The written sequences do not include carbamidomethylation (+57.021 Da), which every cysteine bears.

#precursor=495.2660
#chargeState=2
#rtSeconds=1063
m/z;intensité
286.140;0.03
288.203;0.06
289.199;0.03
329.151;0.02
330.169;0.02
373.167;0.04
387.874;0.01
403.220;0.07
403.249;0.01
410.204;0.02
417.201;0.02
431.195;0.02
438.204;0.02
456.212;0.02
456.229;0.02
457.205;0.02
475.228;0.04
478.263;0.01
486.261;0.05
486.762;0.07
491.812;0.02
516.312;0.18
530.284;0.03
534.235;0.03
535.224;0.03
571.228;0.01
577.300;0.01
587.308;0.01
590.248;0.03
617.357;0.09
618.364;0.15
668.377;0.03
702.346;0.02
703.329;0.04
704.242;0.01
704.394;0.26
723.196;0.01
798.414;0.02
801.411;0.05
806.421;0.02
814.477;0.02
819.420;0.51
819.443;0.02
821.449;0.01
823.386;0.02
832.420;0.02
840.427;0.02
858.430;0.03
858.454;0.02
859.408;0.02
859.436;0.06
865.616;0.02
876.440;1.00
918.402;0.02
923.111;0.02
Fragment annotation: {"286.140": "b(3)", "288.203": "y(2)", "373.167": "b(4)", "417.201": "internal DSTL", "456.212": "b(5)-H2O", "486.261": "precursor-H2O++", "516.312": "y(4)", "587.308": "b(6)", "617.357": "y(5)", "704.394": "y(6)", "801.411": "y(7)-H2O", "819.420": "y(7)", "858.430": "y(8)-H2O", "859.408": "y(8)-NH3", "876.440": "y(8)"}
Plausible peptides:
#1 IGDSTLDLR - 99%
PTMs: none
Explained intensity: 69%
Order not shown by the fragments: L8-R9

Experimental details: The sample under study is from Nicotiana benthamiana. Agroinfiltrated leaves; biotin 200 µM for 6 h; RIPA lysis, desalting, streptavidin bead enrichment, on-bead trypsin digestion; nanoElute 2 with timsTOF Pro 2, DDA. Anti-Flag immunoprecipitation runs on Q Exactive Plus. Sample conditions: material: leaf; treatment: TurboID-EYFP-p14 (bait); extract: streptavidin enrichment of biotinylated proteins; dose: 200 µM biotin; time: 40 h post-infiltration plus 6 h biotin; method: timsTOF Pro 2, DDA. Proteins were subjected to digestion with trypsin.